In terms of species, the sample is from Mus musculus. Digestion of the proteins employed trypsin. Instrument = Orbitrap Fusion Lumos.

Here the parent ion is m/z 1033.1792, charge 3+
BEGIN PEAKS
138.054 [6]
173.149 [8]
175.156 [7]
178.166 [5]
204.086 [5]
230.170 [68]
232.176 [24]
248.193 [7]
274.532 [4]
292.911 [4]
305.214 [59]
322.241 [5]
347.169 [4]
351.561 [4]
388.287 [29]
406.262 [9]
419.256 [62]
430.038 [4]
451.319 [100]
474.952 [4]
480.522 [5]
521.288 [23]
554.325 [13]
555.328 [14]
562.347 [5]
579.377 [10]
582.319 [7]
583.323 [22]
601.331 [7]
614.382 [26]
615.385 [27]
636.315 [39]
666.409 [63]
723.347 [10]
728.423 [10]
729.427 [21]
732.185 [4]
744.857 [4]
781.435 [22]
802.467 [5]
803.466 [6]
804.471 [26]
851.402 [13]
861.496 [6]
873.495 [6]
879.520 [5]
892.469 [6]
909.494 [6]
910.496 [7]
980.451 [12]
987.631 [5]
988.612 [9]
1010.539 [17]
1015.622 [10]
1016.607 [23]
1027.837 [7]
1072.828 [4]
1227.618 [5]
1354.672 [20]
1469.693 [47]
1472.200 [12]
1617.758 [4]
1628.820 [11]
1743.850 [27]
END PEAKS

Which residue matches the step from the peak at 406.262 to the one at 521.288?
Taking the difference yields 115.026, in agreement with aspartate (D), residue mass 115.027.

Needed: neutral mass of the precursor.
Neutral mass = 3 × (m/z − 1.00728) = 3096.516 Da.

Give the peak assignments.
tag ion 305.214
b1 406.262
y1 451.319
b2 521.288
y2-NH3 562.347
y2 579.377
b3 636.315
y3 666.409
b4 723.347
y4 781.435
b5 851.402
y5-NH3 892.469
y5 909.494
b6 980.451
y6 1010.539
y9 1354.672
y10 1469.693
b9 1628.820
b10 1743.850

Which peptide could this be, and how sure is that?
(tmtpro)-TDDSQEK(tmtpro)TDDSQETQDSQK(tmtpro) (prob. 99%)

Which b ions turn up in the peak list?
b1, b2, b3, b4, b5, b6, b9 and b10.

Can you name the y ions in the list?
y1, y2, y3, y4, y5, y6, y9 and y10.

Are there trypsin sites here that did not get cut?
Missed after K7; count 1.